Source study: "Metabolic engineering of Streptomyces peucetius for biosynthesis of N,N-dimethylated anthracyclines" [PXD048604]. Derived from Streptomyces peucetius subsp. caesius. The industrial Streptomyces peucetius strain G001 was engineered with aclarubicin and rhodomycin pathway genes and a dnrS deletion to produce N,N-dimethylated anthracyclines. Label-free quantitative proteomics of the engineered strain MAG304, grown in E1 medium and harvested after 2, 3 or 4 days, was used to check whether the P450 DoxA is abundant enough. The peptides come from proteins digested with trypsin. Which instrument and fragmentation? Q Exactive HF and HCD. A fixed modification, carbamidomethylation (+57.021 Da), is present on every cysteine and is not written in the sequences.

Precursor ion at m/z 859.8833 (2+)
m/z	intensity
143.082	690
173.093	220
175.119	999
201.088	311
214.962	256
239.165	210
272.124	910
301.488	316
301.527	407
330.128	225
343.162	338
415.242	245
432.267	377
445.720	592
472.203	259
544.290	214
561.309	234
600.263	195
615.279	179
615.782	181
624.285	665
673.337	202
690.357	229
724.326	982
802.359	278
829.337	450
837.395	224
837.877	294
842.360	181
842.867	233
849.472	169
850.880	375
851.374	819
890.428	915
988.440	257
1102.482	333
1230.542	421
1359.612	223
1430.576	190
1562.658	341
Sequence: AAEAEQNDAEEETRR [99%]
PTMs: none; Elemental formula: C66H107N23O31; Theoretical neutral mass: 1717.7503 Da; Mass error: +1.0 ppm; Observed mass: 1717.752 Da
Annotation:
143.082	690	b2+
173.093	220	internal AE-CO
175.119	999	y1+
201.088	311	internal AE
214.962	256	unassigned
239.165	210	unassigned
272.124	910	b3+
301.488	316	unassigned
301.527	407	unassigned
330.128	225	internal EAE
343.162	338	b4+
415.242	245	y3-NH3+
432.267	377	y3+
445.720	592	y7++
472.203	259	b5+
544.290	214	y4-NH3+
561.309	234	y4+
600.263	195	b6+
615.279	179	y10-H2O++
615.782	181	y10-H2O++ iso1
624.285	665	y10++
673.337	202	unassigned
690.357	229	y5+
724.326	982	y12++
802.359	278	unassigned
829.337	450	b8+
837.395	224	unassigned
837.877	294	unassigned
842.360	181	unassigned
842.867	233	unassigned
849.472	169	unassigned
850.880	375	prec-H2O++
851.374	819	prec-NH3++
890.428	915	y7+
988.440	257	y8-NH3+
1102.482	333	y9-NH3+
1230.542	421	y10-NH3+
1359.612	223	unassigned
1430.576	190	unassigned
1562.658	341	unassigned